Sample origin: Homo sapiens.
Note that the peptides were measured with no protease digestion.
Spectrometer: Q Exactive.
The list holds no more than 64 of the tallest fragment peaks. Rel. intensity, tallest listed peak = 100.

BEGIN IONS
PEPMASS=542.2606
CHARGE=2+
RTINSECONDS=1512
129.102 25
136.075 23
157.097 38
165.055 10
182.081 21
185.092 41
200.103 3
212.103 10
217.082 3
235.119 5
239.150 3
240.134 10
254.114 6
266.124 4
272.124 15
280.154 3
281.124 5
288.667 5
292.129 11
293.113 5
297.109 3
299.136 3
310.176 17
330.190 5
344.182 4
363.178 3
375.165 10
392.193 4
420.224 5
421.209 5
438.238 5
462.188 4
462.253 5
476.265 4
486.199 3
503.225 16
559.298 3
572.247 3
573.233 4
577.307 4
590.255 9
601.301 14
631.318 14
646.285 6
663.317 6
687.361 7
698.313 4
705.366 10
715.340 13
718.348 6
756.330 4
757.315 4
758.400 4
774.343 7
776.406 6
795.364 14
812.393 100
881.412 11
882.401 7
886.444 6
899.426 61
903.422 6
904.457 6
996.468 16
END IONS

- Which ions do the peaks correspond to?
  182.081 is y1+; 310.176 is y2+; 438.238 is y3+; 601.301 is y4+; 715.340 is y5+; 812.393 is y6+; 899.426 is y7+; 185.092 is b2+; 272.124 is b3+; 646.285 is b6+; 774.343 is b7+; 420.224 is y3-H2O+; 421.209 is y3-NH3+; 698.313 is y5-NH3+; 795.364 is y6-NH3+; 881.412 is y7-H2O+; 882.401 is y7-NH3+; 254.114 is b3-H2O+; 756.330 is b7-H2O+; 757.315 is b7-NH3+; 157.097 is a2+; 212.103 is internal PN; 281.124 is internal SPN-H2O; 292.129 is internal YQ; 299.136 is internal SPN; 375.165 is internal PNY; 503.225 is internal PNYQ; 631.318 is internal PNYQK; 136.075 is imm Y

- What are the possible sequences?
  - SPSPNYQKY - 99%

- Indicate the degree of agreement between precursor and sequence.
  The expected m/z is 542.2589, making the error +3.1 ppm.

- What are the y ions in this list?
  y1, y2, y3, y4, y5, y6 and y7.

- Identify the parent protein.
  Forkhead box protein O1 (FOXO1, Q12778), residues 416 to 424.

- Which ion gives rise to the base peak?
  m/z 812.393 corresponds to y6+, i.e. the last 6 residues (PNYQKY), charge 1+.